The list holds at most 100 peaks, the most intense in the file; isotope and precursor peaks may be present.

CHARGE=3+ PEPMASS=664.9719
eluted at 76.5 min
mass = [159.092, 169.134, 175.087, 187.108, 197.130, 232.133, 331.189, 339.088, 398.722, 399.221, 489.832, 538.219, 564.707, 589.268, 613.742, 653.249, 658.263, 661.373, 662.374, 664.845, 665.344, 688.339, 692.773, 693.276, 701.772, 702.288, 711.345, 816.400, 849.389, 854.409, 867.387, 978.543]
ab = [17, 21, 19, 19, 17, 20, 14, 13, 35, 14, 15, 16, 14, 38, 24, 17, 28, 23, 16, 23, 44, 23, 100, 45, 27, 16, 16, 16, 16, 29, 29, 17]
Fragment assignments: y5+ at 589.27, b8+ at 867.39, y6+ at 688.34, y7+ at 816.40, b8-H2O+ at 849.39
ID: IHIEDDGSYFQVNQDGR (0.90)
PTMs: none
Molecular formula: C85H125N25O31
Calculated mass: 1991.8973 Da
Matched intensity: 16%
Bonds covered: 4 of 16
Protein match: Cytosolic iron-sulfur assembly component 3 (Ciao3, Q7TMW6)
Position in protein: 41-57
Taxon: Mus musculus

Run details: The sample analysed here came from Mus musculus. Proteins were digested with trypsin. Instrument: Orbitrap Exploris 480; fragmentation: HCD.